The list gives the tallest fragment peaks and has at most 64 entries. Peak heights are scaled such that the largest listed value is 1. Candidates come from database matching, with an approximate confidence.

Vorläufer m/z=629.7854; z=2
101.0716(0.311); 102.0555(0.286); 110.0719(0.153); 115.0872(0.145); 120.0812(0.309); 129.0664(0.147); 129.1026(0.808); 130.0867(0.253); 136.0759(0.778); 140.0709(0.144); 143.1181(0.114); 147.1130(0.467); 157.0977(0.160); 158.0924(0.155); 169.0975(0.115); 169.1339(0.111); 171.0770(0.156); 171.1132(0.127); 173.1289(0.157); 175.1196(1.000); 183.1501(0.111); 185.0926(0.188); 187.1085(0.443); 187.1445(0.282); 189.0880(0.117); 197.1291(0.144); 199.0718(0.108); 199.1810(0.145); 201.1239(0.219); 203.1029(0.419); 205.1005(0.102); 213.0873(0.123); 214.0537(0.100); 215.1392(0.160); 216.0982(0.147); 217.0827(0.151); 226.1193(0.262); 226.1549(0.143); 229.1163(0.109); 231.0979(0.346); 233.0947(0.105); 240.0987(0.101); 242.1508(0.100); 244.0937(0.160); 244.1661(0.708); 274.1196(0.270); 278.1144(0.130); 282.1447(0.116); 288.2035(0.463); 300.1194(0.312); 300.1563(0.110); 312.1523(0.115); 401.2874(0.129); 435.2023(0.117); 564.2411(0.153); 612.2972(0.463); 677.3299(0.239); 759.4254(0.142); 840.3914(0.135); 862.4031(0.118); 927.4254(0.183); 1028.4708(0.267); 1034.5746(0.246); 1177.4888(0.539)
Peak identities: y(1) (175.1196) | y(3) (435.2023) | y(4) (564.2411) | y(5) (677.3299) | y(6) (840.3914) | y(7) (927.4254) | y(8) (1028.4708) | b(2) (231.0979) | y(1)-NH3 (158.0924) | b(2)-H2O (213.0873) | a(2) (203.1029) | imm(E) (102.0555) | imm(Y) (136.0759)
Rank 1: TETSYLEMER
Assignment confidence: 99%
Mods: none
Monoisotopic mass: 1257.5547 Da
Cleavages seen: 7 of 9
Protein match: Histone-lysine N-methyltransferase SETD2 (SETD2, Q9BYW2)
Position in protein: 497-506
Organism: Homo sapiens
Order not fixed by the main ion series: T1-E2, M8-E9

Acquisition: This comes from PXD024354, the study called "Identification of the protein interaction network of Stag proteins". The sample was taken from Homo sapiens. The sample: strain: HCT116 RAD21-mAID-mClover OsTIR1; material: chromatin-bound protein immunoprecipitate. The digesting enzyme was trypsin. Instrument: Q Exactive. These are deconvoluted peaks, so an ion of higher charge, the precursor included, can appear at its 1+ m/z.